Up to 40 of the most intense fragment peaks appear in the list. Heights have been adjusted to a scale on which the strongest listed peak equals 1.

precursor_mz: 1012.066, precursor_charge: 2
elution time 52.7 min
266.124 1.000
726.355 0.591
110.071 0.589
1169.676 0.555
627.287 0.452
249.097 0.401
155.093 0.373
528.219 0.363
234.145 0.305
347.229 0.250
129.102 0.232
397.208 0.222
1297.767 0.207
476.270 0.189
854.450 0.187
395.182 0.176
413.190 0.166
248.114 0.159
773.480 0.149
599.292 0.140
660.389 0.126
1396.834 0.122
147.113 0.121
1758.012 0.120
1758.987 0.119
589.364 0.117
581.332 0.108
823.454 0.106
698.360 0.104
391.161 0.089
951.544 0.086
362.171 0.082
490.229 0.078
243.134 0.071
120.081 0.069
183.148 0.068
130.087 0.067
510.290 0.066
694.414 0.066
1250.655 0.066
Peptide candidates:
* HQFDVVKPLADIALELSK (very strong, 99%)
Modified residues: none
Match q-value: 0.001
Order not fixed by the main ion series: H1-Q2, P8-D11, A13-L14
Fragment ions:
| m/z | ion |
|---|---|
| 110.07 | imm H |
| 120.08 | imm F |
| 129.10 | y_1-H2O+ |
| 130.09 | y_1-NH3+ |
| 147.11 | y_1+ |
| 234.15 | y_2+ |
| 243.13 | int. LE |
| 248.11 | b_2-H2O+ |
| 249.10 | b_2-NH3+ |
| 266.12 | b_2+ |
| 347.23 | y_3+ |
| 362.17 | int. FDV |
| 391.16 | int. QFD |
| 395.18 | b_3-H2O+ |
| 397.21 | int. PLAD |
| 413.19 | b_3+ |
| 476.27 | y_4+ |
| 490.23 | int. QFDV |
| 510.29 | int. PLADI |
| 528.22 | b_4+ |
| 581.33 | int. PLADIA |
| 599.29 | a_5+ |
| 627.29 | b_5+ |
| 660.39 | y_6+ |
| 698.36 | a_6+ |
| 726.36 | b_6+ |
| 773.48 | y_7+ |
| 854.45 | b_7+ |
| 1169.68 | y_11+ |
| 1250.66 | b_11+ |
| 1297.77 | y_12+ |
| 1396.83 | y_13+ |
| 1758.01 | y_16+ |

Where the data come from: The sample comes from Prorocentrum donghaiense. Conditions of this sample: material: cells (field phytoplankton); setting: coastal sea, dinoflagellate bloom area; extract: tryptic peptides, high-pH reversed-phase fraction. Protein digestion was performed with trypsin. Instrument = Q Exactive HF; fragmentation = HCD.